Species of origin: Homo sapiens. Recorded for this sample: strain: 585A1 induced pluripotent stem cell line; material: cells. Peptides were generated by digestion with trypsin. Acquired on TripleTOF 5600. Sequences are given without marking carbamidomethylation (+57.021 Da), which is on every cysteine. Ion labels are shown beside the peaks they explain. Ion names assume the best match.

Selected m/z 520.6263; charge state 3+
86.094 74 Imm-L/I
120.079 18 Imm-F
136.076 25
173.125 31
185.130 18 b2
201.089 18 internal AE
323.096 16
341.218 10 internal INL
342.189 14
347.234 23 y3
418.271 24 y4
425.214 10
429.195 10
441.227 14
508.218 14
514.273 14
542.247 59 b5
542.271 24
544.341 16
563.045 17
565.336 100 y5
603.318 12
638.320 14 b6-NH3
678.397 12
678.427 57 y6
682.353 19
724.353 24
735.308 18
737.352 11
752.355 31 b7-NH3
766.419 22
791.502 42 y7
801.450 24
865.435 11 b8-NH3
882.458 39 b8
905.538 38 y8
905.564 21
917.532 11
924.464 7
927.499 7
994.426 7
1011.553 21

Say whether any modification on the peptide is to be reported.
No, none to report.

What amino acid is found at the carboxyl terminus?
Lysine (K)

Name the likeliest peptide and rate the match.
- LAENNINLIFAVTK, 99%

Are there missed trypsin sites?
Missed cleavages: none.

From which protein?
Integrin beta-5 (ITGB5, P18084), residues 326 to 339.

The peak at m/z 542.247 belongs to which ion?
The ion at m/z 542.247 is b5, corresponding to the first 5 residues (LAENN), charge 1+.

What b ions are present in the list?
b2, b5 and b8.